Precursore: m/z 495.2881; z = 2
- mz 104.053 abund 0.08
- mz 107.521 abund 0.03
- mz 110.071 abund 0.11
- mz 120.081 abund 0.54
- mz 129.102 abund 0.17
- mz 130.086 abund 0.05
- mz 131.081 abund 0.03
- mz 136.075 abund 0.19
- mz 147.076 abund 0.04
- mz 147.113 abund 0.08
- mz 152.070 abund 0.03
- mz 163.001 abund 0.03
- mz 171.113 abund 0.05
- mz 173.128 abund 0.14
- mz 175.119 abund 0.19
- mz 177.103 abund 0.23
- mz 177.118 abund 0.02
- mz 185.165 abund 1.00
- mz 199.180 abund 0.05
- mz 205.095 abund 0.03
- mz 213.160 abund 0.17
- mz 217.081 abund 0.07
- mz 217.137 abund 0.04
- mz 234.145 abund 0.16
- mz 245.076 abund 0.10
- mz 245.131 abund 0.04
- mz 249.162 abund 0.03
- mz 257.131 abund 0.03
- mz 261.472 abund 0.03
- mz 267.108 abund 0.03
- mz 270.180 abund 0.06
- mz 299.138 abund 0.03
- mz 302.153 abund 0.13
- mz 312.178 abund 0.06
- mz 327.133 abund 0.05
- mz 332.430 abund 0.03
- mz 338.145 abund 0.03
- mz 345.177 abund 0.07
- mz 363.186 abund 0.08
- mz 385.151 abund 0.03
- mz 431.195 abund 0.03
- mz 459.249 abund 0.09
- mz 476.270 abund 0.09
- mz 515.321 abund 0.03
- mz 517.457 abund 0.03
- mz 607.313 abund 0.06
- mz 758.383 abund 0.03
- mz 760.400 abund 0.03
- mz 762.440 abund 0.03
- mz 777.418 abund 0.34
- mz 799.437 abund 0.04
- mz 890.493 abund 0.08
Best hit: VIGLMIESK [99%]
Mods: none | Elemental formula: C44H80N10O13S | Theoretical neutral mass: 988.5627 Da | Precursor mass error: -1.1 ppm | Cleavages seen: 8 of 8 | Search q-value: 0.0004 | Species: Bacillus subtilis
Fragment matches:
147.113 y1 +K
234.145 y2 +S
363.186 y3 +E
476.270 y4 +I
607.313 y5 +M
777.418 y7 +GL
890.493 y8 +I
213.160 b2 +VI
270.180 b3 +G
129.102 y1-H2O
130.086 y1-NH3
345.177 y3-H2O
459.249 y4-NH3
760.400 y7-NH3
185.165 a2
171.113 internal IG
217.081 internal ES
217.137 internal LM-CO
245.131 internal LM
302.153 internal GLM
104.053 imm. M

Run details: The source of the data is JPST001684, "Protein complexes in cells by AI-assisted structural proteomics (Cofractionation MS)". The sample derives from Bacillus subtilis subsp. subtilis str. 168. Sample details: strain: 168. Protease for the digest: trypsin. The peptides were measured on Q Exactive.